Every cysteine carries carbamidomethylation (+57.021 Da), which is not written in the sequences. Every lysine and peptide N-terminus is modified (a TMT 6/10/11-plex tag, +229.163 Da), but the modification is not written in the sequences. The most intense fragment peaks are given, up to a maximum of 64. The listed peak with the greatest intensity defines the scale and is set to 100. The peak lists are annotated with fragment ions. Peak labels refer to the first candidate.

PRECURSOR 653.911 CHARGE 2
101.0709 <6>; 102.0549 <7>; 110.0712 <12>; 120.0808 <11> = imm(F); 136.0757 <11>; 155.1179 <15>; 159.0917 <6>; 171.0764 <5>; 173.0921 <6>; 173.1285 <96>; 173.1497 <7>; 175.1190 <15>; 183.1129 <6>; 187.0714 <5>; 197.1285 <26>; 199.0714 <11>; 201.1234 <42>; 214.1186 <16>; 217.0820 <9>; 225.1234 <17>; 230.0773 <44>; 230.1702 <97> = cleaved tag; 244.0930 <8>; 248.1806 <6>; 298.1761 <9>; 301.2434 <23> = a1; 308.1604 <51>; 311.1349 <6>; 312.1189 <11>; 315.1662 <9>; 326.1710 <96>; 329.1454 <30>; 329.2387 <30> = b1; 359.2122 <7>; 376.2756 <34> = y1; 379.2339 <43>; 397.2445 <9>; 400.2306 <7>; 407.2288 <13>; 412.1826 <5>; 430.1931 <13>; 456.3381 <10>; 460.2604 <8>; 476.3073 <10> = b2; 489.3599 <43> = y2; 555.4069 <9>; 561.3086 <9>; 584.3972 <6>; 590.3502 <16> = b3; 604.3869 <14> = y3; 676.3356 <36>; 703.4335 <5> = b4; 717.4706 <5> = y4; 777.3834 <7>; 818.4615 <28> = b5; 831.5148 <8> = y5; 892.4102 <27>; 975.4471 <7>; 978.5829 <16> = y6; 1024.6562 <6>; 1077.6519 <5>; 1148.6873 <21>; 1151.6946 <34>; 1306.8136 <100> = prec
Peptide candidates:
1) VFNIDLK - 99%
Formula: C56[13C]8H105N11[15N]2O15
Calculated monoisotopic mass: 1305.8062 Da
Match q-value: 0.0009
Organism: Homo sapiens
Observed mass: 1305.807 Da
Order not fixed by the main ion series: none

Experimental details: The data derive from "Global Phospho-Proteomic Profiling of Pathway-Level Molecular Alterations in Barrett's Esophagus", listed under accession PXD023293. The material is from Homo sapiens. Recorded for this sample: material: esophageal biopsy; multiplexed: Barrett's esophagus, paired adjacent normal and non-Barrett's control biopsies. Protease: trypsin. The peptides were measured on Q Exactive HF-X. These are deconvoluted peaks, so an ion of higher charge, the precursor included, can appear at its 1+ m/z.